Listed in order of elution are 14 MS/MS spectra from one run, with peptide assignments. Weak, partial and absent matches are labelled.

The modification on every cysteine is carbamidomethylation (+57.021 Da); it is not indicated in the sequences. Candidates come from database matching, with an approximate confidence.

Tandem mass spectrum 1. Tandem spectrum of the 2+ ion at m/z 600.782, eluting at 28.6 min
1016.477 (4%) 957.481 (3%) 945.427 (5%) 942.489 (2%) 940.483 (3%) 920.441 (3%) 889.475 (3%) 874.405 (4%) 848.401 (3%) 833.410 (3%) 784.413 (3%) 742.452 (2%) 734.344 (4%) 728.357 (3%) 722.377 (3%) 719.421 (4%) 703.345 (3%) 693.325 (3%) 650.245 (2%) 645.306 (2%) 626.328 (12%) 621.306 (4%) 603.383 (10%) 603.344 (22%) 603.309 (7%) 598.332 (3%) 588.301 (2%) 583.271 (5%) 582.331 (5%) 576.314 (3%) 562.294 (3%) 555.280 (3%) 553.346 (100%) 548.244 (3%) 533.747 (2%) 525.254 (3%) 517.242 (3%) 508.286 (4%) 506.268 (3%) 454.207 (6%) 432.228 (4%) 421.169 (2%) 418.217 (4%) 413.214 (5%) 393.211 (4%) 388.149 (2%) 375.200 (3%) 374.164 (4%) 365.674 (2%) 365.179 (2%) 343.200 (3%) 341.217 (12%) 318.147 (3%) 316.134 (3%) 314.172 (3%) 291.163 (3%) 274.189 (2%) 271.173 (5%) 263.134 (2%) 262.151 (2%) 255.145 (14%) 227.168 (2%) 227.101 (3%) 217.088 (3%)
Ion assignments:
y3 +SGK: 291.16
y5 +YT: 555.28
y8 +GFD: 874.41
y9 +A: 945.43
y10 +A: 1016.48
Interpretation: SPAAGFDYTSGK
Reliability: 0.90
Calculated monoisotopic mass: 1199.5459 Da
Bonds covered: 5 of 11
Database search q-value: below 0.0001

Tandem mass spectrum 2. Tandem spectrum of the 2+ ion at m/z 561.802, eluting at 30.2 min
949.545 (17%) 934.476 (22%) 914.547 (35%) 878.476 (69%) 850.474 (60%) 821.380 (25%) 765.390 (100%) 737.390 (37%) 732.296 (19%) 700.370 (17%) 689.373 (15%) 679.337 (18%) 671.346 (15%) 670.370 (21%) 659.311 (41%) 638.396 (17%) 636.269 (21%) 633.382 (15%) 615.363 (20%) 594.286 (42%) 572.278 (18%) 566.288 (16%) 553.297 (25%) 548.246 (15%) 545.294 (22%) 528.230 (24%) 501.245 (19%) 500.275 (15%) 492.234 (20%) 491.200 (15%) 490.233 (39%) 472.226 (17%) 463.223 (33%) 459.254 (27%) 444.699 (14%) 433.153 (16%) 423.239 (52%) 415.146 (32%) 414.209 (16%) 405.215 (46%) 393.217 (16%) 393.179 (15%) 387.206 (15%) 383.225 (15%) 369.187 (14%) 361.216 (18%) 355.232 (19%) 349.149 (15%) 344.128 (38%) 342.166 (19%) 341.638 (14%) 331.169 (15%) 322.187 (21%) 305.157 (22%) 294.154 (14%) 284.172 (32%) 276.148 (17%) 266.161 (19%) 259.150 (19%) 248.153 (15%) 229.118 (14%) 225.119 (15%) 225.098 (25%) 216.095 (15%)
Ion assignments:
y3 +MDK: 393.18
y4 +P: 490.23
y6 +PI: 700.37
b2 +HS: 225.10
b4 +VV: 423.24
b6 +PI: 633.38
y4-H2O: 472.23
b6-H2O: 615.36
parent-NH3²⁺: 553.30
Interpretation: HSVVPIPMDK
Reliability: 0.90
Calculated monoisotopic mass: 1121.5903 Da
Bonds covered: 4 of 9
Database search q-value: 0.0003

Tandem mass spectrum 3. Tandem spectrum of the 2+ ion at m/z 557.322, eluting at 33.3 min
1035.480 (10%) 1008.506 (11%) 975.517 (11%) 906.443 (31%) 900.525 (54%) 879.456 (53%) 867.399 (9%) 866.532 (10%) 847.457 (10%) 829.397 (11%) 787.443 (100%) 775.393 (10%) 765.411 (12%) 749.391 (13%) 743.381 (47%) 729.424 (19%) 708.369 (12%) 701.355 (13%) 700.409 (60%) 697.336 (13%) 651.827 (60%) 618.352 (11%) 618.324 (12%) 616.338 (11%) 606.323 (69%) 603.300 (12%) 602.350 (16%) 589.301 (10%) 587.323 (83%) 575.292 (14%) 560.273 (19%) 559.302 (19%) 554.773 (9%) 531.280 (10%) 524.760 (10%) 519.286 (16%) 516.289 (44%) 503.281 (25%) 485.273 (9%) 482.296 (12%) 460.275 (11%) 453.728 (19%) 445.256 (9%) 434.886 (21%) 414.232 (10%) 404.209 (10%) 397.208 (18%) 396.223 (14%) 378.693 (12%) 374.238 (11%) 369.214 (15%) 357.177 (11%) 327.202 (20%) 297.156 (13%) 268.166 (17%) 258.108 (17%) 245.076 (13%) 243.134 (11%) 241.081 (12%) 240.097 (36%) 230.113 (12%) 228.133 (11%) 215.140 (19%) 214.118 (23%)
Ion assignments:
y4: 445.26
y5 +A: 516.29
y6 +A: 587.32
y7 +L: 700.41
y8 +S: 787.44
y9 +L: 900.53
b2 +VN: 214.12
b3 +L: 327.20
b4 +S: 414.23
b4-H2O: 396.22
b4-NH3: 397.21
Interpretation: VNLSLAAAQAR
Reliability: 0.99
Calculated monoisotopic mass: 1112.6302 Da
Bonds covered: 6 of 10
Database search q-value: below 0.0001

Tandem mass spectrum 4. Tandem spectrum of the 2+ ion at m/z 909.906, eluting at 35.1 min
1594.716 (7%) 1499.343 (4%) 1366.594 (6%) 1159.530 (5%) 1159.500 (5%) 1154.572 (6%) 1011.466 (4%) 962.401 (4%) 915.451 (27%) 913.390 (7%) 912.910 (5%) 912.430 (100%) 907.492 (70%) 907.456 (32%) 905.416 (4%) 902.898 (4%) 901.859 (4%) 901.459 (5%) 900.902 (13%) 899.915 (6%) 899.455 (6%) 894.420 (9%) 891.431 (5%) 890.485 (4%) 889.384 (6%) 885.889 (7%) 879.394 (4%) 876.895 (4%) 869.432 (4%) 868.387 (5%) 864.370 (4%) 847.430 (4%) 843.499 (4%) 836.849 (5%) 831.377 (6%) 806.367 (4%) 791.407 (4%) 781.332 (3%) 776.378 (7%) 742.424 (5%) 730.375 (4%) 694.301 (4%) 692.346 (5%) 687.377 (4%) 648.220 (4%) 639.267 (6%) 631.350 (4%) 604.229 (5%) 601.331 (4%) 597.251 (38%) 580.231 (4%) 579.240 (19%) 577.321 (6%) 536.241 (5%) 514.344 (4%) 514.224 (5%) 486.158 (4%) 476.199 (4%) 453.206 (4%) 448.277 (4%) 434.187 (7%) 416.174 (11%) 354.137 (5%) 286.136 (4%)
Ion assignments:
y4: 448.28
y5 +E: 577.32
y6 +D: 692.35
y12: 1366.59
y14 +EV: 1594.72
b3 +HSE: 354.14
b4 +V: 453.21
b6 +GE: 639.27
b15²⁺: 836.85
parent-H2O²⁺: 900.90
Interpretation: HSEVGEMVEEDESLTK
Reliability: 0.90
Calculated monoisotopic mass: 1817.7989 Da
Bonds covered: 8 of 15
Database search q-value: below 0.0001

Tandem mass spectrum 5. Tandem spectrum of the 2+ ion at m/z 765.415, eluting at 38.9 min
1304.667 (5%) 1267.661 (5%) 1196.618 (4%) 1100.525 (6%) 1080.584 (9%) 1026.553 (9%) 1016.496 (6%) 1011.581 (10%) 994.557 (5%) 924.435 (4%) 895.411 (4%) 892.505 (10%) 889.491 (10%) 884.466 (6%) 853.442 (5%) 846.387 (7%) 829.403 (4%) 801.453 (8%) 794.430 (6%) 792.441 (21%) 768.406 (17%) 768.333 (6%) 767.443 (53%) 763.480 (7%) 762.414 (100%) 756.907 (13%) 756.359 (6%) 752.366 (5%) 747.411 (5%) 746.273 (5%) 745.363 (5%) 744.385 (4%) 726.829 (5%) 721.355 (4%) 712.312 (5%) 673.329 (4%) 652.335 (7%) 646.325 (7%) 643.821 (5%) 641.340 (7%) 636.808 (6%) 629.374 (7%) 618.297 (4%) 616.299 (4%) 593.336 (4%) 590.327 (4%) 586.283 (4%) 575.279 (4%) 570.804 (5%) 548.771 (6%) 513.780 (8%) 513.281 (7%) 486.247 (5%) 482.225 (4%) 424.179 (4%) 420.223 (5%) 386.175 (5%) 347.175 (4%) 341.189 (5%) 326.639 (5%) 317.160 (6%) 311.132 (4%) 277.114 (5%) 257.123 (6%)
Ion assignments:
y8: 889.49
y9 +H: 1026.55
y9²⁺: 513.78
y10²⁺ +N: 570.80
y11²⁺ +Y: 652.34
b5: 641.34
b8 +SGV: 884.47
y11-NH3²⁺: 643.82
parent-NH3²⁺: 756.91
Interpretation: IIYNHSGVLNLMR
Reliability: 0.90
Calculated monoisotopic mass: 1528.8184 Da
Bonds covered: 5 of 12
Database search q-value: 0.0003

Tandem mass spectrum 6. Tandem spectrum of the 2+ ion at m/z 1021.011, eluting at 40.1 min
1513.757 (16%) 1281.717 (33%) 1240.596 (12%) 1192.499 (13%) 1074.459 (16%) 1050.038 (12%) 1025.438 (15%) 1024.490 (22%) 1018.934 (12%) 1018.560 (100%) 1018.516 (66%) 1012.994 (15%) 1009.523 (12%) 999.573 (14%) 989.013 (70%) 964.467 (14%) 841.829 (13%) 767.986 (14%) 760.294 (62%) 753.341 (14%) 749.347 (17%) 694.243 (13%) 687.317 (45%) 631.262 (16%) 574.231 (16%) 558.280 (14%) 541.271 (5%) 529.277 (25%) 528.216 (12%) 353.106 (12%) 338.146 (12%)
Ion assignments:
y7: 529.28
y14: 1281.72
b4: 574.23
b5 +G: 631.26
b6 +E: 760.29
b9-H2O: 1025.44
parent-CH4SO²⁺: 989.01
Interpretation: [Acetyl]-M[Oxidation]QQQGEPSVLSLRPGGGGGK
Reliability: 0.60
Could also be: something else, 0.40

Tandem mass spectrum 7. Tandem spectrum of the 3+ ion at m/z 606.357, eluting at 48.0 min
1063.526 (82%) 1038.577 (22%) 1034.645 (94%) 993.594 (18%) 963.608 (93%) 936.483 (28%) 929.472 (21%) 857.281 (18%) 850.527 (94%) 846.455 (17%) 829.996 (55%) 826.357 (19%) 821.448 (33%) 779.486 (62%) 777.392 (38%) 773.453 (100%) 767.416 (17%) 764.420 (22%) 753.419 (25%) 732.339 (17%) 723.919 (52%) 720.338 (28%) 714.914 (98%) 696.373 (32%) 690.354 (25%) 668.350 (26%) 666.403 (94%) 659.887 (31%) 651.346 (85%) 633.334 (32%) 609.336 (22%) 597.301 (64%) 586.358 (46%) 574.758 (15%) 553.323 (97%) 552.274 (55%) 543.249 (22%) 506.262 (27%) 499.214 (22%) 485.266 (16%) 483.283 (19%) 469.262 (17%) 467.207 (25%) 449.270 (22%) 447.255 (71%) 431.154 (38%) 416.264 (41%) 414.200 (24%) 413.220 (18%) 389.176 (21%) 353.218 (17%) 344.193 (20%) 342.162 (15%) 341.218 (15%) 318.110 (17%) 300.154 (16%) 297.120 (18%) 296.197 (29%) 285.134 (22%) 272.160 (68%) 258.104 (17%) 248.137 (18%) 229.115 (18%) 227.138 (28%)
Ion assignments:
y3 +QIR: 416.26
y4 +H: 553.32
y5 +L: 666.40
y6 +L: 779.49
y7 +A: 850.53
y8 +L: 963.61
y9 +A: 1034.65
y10²⁺ +H: 586.36
y11²⁺ +F: 659.89
y12²⁺ +Q: 723.92
y13²⁺ +V: 773.45
y14²⁺ +L: 830.00
b3 +SAL: 272.16
b10: 1038.58
b4-H2O: 353.22
int FH: 285.13
int LVQ: 341.22
Interpretation: SALVQFHALALLHQIR
Reliability: 0.99
Calculated monoisotopic mass: 1816.0472 Da
Bonds covered: 12 of 15
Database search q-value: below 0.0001

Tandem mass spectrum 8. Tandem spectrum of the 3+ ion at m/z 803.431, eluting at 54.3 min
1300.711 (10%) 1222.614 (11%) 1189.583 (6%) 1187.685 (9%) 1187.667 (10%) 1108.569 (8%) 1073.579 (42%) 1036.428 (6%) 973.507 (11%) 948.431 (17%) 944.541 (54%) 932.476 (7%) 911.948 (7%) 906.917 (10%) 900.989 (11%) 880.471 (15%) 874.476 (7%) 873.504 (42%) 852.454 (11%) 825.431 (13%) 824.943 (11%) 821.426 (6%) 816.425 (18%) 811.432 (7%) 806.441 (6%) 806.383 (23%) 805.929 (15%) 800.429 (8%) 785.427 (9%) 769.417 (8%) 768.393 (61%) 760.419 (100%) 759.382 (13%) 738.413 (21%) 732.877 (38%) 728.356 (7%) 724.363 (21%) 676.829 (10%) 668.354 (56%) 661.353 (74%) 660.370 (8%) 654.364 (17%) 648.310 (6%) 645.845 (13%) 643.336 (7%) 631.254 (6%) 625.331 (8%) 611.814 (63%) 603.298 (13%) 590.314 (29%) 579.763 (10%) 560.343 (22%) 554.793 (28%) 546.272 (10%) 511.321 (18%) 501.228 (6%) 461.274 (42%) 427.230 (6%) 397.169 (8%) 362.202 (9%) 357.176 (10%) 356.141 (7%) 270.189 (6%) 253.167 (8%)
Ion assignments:
y4: 461.27
y5 +E: 590.31
y6 +A: 661.35
y7 +V: 760.42
y8 +L: 873.50
y9 +A: 944.54
y10 +E: 1073.58
y12 +NI: 1300.71
b2 +LR: 270.19
b5 +PEE: 625.33
b6 +L: 738.41
b7 +N: 852.45
b9 +QQ: 1108.57
b9²⁺: 554.79
b10 +N: 1222.61
b10²⁺: 611.81
b11²⁺ +I: 668.35
b12²⁺ +E: 732.88
b13²⁺ +A: 768.39
b14²⁺ +L: 824.94
b15²⁺ +V: 874.48
y6-H2O: 643.34
b2-NH3: 253.17
b9-NH3²⁺: 546.27
b10-NH3²⁺: 603.30
b12-NH3²⁺: 724.36
b13-H2O²⁺: 759.38
b14-NH3²⁺: 816.43
b16-H2O²⁺: 900.99
int ELN: 357.18
Interpretation: LRPEELNQQNIEALVAESNLK
Reliability: 0.99
Calculated monoisotopic mass: 2407.2707 Da
Bonds covered: 13 of 20
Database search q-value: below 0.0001

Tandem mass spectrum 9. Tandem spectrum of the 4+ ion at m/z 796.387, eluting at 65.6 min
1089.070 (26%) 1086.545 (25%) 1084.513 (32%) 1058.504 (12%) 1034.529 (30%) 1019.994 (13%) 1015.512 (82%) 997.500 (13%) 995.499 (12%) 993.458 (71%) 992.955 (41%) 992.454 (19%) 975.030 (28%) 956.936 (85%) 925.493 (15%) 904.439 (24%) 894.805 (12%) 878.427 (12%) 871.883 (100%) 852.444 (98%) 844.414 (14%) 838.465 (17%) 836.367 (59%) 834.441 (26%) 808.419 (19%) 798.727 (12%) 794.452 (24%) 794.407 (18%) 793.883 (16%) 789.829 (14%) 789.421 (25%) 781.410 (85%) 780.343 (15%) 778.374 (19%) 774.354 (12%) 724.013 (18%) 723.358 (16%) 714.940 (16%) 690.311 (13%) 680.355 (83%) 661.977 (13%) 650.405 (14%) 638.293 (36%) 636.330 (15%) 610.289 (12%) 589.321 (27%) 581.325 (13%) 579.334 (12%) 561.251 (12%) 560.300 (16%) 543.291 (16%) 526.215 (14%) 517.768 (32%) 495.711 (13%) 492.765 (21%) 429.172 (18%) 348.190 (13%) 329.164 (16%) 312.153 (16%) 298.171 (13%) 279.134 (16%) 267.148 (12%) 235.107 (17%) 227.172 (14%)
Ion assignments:
y6: 680.36
y7 +T: 781.41
y8 +A: 852.44
y9 +Y: 1015.51
y10 +A: 1086.55
b15²⁺: 836.37
b16²⁺ +A: 871.88
b18²⁺ +IG: 956.94
b18³⁺: 638.29
b19²⁺ +A: 992.45
b19³⁺: 661.98
b21²⁺ +LA: 1084.51
y8-H2O: 834.44
y9-H2O: 997.50
y20-NH3²⁺: 1034.53
int AY: 235.11
int LAY: 348.19
b19²⁺ iso1: 992.96
b19²⁺ iso2: 993.46
Interpretation: VFGCHSSSVHEEAMLAIGALAYATGTEFVK
Reliability: 0.90
Calculated monoisotopic mass: 3181.5213 Da
Bonds covered: 9 of 29
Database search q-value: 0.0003

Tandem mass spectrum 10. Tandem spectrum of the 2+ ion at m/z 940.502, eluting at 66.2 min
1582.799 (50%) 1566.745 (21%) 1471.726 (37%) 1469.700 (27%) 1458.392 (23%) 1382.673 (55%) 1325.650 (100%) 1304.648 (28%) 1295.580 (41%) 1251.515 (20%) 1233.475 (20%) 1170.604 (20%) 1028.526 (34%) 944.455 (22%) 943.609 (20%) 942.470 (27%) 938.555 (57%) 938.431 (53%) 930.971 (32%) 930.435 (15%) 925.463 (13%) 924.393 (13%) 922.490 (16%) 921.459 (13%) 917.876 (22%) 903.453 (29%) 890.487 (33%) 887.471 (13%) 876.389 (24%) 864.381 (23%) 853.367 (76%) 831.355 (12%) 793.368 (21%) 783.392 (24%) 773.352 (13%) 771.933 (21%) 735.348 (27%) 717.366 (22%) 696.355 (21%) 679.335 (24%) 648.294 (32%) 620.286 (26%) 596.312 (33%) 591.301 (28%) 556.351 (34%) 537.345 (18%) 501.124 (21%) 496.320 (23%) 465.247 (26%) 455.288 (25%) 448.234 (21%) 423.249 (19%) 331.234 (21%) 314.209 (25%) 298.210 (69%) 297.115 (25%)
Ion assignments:
y3 +LAK: 331.23
y8: 1028.53
y11 +PAE: 1325.65
y12 +G: 1382.67
y13 +S: 1469.70
y13²⁺: 735.35
y14 +L: 1582.80
b3 +AIL: 298.21
y3-NH3: 314.21
y14-NH3²⁺: 783.39
b6-H2O: 537.35
Interpretation: AILLSGPAEFYQQMLAK
Reliability: 0.90
Calculated monoisotopic mass: 1878.9914 Da
Bonds covered: 6 of 16
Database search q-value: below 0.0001

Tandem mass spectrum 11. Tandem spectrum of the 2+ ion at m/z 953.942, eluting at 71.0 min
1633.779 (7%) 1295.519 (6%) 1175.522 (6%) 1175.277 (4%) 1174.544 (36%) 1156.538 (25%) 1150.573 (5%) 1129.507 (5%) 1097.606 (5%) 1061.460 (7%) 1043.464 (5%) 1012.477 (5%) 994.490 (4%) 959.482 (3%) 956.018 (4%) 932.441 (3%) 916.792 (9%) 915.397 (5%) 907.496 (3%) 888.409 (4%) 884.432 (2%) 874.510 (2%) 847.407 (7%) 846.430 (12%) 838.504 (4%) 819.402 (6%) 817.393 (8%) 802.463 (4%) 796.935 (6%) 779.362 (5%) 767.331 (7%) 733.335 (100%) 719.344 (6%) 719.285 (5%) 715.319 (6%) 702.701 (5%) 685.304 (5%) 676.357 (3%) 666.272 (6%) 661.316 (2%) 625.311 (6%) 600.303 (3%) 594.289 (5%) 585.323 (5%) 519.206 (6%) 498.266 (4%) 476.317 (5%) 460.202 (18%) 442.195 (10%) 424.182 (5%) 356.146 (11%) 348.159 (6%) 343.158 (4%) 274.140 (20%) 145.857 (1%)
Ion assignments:
y3 +PGT: 274.14
y8: 733.34
b8: 1061.46
b9 +I: 1174.54
y4-H2O: 343.16
y8-H2O: 715.32
int PEE: 356.15
int PSSTS: 460.20
int PEEY: 519.21
int PEEYF: 666.27
int PEEYFI: 779.36
Interpretation: FFTPEEYFIPSSTSPGT
Reliability: 0.90
Calculated monoisotopic mass: 1905.8673 Da
Bonds covered: 3 of 16
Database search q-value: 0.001

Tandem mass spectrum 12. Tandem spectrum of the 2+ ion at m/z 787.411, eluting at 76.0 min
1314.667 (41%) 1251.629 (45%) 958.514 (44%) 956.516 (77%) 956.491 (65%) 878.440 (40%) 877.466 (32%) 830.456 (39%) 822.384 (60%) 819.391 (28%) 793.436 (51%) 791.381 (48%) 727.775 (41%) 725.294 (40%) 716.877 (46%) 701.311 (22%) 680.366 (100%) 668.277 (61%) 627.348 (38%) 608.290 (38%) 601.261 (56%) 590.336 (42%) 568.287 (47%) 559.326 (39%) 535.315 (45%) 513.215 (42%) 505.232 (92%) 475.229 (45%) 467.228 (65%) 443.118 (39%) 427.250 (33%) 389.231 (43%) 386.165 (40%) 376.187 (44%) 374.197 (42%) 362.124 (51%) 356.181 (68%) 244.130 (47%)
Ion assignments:
y6: 680.37
y8 +YL: 956.52
b3 +FLD: 376.19
b4 +E: 505.23
y2-H2O: 244.13
Interpretation: FLDELYLITGFDK
Reliability: 0.90
Calculated monoisotopic mass: 1572.8076 Da
Bonds covered: 4 of 12
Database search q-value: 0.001

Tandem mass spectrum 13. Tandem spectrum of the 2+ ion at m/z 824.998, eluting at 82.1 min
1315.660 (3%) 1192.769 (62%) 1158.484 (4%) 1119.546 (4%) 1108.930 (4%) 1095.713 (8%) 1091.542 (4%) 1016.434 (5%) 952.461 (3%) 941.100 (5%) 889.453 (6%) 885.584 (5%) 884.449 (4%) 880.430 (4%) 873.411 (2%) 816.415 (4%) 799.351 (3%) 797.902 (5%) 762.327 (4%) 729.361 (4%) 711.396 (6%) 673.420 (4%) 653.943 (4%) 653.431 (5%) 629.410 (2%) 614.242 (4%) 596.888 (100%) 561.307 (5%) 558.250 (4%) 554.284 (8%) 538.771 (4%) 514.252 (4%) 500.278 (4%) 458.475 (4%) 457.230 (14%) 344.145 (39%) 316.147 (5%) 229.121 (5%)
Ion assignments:
y6: 673.42
y8 +IV: 885.58
y10 +PI: 1095.71
y11 +P: 1192.77
y11²⁺: 596.89
y12²⁺ +L: 653.43
b3 +DDI: 344.15
b4 +L: 457.23
b5 +P: 554.28
a3: 316.15
int DI: 229.12
Interpretation: DDILPPIIVLQTLAK
Reliability: 0.90
Calculated monoisotopic mass: 1647.9811 Da
Bonds covered: 5 of 14
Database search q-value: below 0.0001

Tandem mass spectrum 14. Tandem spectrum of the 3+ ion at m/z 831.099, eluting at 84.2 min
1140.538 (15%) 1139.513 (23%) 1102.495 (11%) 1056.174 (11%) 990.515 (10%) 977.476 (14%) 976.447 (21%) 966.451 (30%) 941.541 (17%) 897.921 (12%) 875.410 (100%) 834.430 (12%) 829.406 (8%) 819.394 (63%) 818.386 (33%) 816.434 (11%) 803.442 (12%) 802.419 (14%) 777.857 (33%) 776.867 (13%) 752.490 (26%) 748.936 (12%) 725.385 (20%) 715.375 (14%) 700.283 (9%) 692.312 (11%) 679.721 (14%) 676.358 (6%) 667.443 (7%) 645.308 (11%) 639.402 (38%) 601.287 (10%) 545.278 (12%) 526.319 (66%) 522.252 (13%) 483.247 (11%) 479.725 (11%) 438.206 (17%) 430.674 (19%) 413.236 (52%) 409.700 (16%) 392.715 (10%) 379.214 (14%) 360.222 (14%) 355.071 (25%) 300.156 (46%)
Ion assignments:
y8: 818.39
y8²⁺: 409.70
y9 +G: 875.41
y9²⁺: 438.21
y10 +T: 976.45
y11 +Y: 1139.51
b3 +ADL: 300.16
b4 +L: 413.24
b5 +I: 526.32
b6 +L: 639.40
b7 +L: 752.49
y10-H2O²⁺: 479.73
Interpretation: ADLLILLSDVEGLYTGPPSDSTSK
Reliability: 0.90
Calculated monoisotopic mass: 2490.2741 Da
Bonds covered: 9 of 23
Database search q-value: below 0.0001

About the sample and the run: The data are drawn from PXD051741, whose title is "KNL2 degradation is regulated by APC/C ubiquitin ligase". Sample origin: Arabidopsis thaliana. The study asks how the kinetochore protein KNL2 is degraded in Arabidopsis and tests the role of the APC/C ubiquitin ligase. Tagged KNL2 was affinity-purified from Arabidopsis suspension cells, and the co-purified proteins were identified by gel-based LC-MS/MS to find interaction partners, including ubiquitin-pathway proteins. The sample: extract: IgG bead affinity purification, in-gel tryptic digest. Digestion: trypsin. MS used: maXis.